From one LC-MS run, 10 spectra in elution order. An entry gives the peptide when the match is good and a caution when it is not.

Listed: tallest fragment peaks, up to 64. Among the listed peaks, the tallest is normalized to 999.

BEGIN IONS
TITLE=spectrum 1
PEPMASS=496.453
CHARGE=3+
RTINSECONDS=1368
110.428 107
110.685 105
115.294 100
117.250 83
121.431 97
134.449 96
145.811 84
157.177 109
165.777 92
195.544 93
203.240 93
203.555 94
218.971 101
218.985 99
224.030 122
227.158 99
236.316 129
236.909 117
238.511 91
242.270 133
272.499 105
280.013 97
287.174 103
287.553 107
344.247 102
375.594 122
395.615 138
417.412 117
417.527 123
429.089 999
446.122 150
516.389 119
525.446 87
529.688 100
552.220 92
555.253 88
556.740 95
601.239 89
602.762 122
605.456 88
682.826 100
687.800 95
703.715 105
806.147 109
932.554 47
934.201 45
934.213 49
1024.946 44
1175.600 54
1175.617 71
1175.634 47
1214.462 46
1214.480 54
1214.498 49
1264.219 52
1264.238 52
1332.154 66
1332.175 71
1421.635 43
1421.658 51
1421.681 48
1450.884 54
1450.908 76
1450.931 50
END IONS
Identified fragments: -
Suggested sequence: none found

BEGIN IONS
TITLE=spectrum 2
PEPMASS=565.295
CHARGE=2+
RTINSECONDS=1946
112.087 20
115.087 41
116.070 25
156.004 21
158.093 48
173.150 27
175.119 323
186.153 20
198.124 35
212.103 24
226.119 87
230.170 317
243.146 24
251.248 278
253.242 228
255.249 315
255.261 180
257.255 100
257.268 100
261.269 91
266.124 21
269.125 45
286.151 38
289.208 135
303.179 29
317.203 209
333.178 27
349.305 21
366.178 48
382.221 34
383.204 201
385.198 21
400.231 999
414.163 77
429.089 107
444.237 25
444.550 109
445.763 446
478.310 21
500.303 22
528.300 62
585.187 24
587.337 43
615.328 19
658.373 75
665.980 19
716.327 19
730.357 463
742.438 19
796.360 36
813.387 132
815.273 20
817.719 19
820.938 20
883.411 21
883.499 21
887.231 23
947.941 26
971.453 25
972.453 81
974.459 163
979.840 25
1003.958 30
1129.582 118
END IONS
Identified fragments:
y1: 175.119
y2: 303.179
y3: 400.231
y6: 716.327
y7: 813.387
b1: 317.203
b3: 528.300
b4: 615.328
b5: 730.357
y1-17: 158.093
y2-17: 286.151
y3-18: 382.221
y3-17: 383.204
y7-17: 796.360
a1: 289.208
a3: 500.303
a4: 587.337
precursor: 1129.582
int. PQ-28: 198.124
int. PN: 212.103
int. PQ: 226.119
int. PNSD: 414.163
immonium R-17: 112.087
intact tag: 230.170
Suggested sequence: (+229.16)-SPNSDPQR
Confidence: 98%
Close rivals: none
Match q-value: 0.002; Protein's organism: Cyprinodon variegatus; Order taken from the database: none

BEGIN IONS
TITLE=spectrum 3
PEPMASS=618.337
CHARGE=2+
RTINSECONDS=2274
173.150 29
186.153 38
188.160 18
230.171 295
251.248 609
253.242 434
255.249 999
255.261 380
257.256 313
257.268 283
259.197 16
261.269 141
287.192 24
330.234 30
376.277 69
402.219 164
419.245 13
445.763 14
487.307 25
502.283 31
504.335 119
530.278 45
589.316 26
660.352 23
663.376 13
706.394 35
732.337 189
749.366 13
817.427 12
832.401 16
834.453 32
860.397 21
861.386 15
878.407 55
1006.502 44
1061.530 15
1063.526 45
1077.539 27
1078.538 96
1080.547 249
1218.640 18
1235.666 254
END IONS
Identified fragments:
y1: 376.277
y2: 504.335
y4: 706.394
y5: 834.453
b1: 287.192
b2: 402.219
b3: 530.278
b5: 732.337
b6: 860.397
y2-17: 487.307
y5-17: 817.427
a1: 259.197
a3: 502.283
a6: 832.401
precursor: 1235.666
intact tag: 230.171
Suggested sequence: (+229.16)-GDQSDQK(+229.16)
Confidence: 75%
Close rivals: none

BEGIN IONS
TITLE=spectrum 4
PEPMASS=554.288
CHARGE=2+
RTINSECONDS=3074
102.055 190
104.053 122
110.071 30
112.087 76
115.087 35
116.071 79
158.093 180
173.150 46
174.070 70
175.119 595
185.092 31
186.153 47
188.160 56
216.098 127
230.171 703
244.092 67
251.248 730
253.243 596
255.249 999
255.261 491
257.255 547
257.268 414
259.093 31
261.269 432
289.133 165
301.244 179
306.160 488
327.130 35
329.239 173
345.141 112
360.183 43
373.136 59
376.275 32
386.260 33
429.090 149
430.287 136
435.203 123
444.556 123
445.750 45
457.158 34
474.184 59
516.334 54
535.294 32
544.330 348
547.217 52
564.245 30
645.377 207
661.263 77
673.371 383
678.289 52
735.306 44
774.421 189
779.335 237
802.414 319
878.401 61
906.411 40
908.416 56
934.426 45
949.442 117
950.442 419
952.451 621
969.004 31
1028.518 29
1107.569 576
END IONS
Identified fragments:
y1: 175.119
y2: 306.160
y3: 435.203
y4: 564.245
y5: 678.289
y6: 779.335
b1: 329.239
b2: 430.287
b3: 544.330
b4: 673.371
b5: 802.414
y1-17: 158.093
y2-17: 289.133
y4-17: 547.217
y5-17: 661.263
a1: 301.244
a3: 516.334
a4: 645.377
a5: 774.421
precursor: 1107.569
int. TNE-18: 327.130
int. TNE: 345.141
int. NEE: 373.136
int. TNEE: 474.184
immonium E: 102.055
immonium M: 104.053
immonium R-17: 112.087
intact tag: 230.171
Suggested sequence: (+229.16)-VTNEEMR
Confidence: 95%
Close rivals: none
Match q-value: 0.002; Protein's organism: Cyprinodon variegatus; Order taken from the database: none

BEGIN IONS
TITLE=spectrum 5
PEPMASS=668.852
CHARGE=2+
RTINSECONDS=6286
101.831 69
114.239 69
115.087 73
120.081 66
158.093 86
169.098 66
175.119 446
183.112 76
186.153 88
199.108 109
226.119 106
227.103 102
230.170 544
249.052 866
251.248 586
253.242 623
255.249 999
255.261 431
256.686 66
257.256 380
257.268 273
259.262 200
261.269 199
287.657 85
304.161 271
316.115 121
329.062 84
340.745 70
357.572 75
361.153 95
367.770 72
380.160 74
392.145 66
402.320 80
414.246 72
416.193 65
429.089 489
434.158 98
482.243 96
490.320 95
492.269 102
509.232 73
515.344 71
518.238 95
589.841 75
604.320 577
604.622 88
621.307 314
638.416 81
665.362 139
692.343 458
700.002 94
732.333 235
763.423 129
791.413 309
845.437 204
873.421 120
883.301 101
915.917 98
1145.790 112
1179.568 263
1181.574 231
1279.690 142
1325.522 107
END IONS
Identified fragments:
y1: 175.119
y2: 304.161
y7: 845.437
b2: 492.269
b3: 621.307
b4: 692.343
b5: 791.413
y1-17: 158.093
a5: 763.423
immonium F: 120.081
intact tag: 230.170
Suggested sequence: (+229.16)-FDEAVIEER
Confidence: 85%
Close rivals: none
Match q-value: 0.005; Protein's organism: Cyprinodon variegatus; Order taken from the database: F1-D2, I6-E7

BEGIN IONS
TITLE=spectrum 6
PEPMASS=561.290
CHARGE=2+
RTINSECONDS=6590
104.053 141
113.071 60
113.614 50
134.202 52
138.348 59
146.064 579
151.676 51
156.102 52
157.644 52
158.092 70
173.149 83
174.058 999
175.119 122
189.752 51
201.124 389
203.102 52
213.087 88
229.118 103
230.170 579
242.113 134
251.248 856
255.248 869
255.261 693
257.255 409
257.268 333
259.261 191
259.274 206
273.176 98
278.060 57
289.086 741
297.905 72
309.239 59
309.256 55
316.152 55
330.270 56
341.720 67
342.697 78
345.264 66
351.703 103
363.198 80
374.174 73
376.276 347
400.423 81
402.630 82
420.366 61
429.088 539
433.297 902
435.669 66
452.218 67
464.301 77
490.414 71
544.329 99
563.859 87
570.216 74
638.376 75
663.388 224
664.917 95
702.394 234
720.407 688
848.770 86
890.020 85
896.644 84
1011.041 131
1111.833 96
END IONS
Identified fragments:
y1: 376.276
y2: 433.297
y4: 663.388
y5: 720.407
b1: 174.058
b2: 289.086
y3-18: 544.329
y5-18: 702.394
y5-18^2: 351.703
a1: 146.064
a3: 374.174
immonium M: 104.053
intact tag: 230.170
Suggested sequence: (+42.01)-MDLGTEGK(+229.16)
Confidence: 90%
Close rivals: none
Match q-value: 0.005; Protein's organism: Cyprinodon variegatus; Order taken from the database: T5-E6

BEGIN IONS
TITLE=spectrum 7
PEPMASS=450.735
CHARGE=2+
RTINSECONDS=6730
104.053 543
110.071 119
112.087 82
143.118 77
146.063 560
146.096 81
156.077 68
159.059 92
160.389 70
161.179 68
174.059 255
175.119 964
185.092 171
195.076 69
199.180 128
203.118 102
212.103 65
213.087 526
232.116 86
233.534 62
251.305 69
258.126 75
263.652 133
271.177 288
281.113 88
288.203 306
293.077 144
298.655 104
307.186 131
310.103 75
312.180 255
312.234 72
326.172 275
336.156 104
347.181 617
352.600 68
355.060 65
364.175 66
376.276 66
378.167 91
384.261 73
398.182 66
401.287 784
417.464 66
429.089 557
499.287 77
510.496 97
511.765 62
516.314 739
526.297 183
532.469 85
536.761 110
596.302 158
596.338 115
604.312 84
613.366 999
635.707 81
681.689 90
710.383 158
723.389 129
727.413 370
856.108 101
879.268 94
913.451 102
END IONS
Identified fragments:
y1: 175.119
y2: 288.203
y3: 401.287
y4: 516.314
y5: 613.366
y5^2: 307.186
y6: 727.413
b1: 174.059
y2-17: 271.177
y3-17: 384.261
y4-17: 499.287
y5-17: 596.338
y6-17: 710.383
a1: 146.063
int. PD-28: 185.092
int. NP: 212.103
int. PD: 213.087
int. PDI: 326.172
immonium M: 104.053
immonium R-17: 112.087
Suggested sequence: (+42.01)-MNPDIIR
Confidence: 98%
Close rivals: none
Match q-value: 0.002; Order taken from the database: none

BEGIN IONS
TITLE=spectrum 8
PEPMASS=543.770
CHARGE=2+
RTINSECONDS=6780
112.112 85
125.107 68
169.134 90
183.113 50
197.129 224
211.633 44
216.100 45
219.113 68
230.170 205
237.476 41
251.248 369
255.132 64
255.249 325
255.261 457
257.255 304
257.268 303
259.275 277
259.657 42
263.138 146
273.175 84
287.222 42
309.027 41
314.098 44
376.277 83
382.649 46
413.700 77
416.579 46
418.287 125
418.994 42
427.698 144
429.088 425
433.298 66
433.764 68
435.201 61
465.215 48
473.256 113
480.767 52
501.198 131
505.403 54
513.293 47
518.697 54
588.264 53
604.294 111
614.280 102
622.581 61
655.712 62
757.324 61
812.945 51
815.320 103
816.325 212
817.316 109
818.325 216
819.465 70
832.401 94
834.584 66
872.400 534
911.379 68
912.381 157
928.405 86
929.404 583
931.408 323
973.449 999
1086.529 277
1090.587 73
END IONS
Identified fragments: -
Suggested sequence: no reliable match

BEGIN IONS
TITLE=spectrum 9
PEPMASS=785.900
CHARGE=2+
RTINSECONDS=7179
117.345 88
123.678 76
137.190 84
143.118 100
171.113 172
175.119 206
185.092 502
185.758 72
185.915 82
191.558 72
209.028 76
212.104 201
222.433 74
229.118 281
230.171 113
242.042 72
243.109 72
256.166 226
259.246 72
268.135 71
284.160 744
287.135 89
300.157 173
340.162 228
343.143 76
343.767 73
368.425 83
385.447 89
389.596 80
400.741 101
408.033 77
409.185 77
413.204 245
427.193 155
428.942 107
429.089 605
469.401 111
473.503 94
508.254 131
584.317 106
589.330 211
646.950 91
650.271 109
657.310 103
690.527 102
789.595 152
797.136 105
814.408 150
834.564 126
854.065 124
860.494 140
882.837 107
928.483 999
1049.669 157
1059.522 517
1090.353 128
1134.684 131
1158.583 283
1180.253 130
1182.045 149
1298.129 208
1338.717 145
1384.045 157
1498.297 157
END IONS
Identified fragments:
y1: 175.119
y5: 589.330
y8: 928.483
y9: 1059.522
y10: 1158.583
b2: 185.092
b3: 284.160
b4: 413.204
y2-17: 287.135
y7-17: 814.408
a3: 256.166
int. AVE: 300.157
int. PNQ: 340.162
int. MPN: 343.143
int. PNQS: 427.193
Suggested sequence: (+42.01)-AAVEVMPNQSVVER
Confidence: 95%
Close rivals: none
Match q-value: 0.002; Protein's organism: Cyprinodon variegatus; Order taken from the database: A1-A2, P7-Q9, S10-E13

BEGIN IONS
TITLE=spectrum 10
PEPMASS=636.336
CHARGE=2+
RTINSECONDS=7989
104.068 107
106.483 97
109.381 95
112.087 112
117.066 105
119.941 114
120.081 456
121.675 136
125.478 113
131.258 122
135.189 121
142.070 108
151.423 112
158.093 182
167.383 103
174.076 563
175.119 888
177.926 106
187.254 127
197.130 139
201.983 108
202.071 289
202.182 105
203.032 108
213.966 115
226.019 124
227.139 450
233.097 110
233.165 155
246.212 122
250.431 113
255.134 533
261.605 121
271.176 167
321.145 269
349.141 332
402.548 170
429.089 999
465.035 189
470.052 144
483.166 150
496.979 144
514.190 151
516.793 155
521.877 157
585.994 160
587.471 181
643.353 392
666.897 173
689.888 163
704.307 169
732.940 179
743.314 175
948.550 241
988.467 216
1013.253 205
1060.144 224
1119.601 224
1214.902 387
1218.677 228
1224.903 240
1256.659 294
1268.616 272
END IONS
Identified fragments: -
Suggested sequence: unidentified

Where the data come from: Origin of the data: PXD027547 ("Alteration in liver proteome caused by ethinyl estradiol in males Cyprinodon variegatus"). Sample source (organism): Cyprinodon variegatus. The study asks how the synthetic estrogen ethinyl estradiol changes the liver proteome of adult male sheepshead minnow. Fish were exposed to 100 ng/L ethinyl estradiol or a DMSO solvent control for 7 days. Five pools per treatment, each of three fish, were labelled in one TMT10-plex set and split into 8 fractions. Experimental condition: run type: fraction series; material: liver; sex: male; TMT mix: 5 ethinyl estradiol 100 ng/L pools and 5 solvent control (DMSO) pools; time: 7 days exposure. Proteins were subjected to digestion with trypsin. Analysis was carried out on LTQ Orbitrap Elite.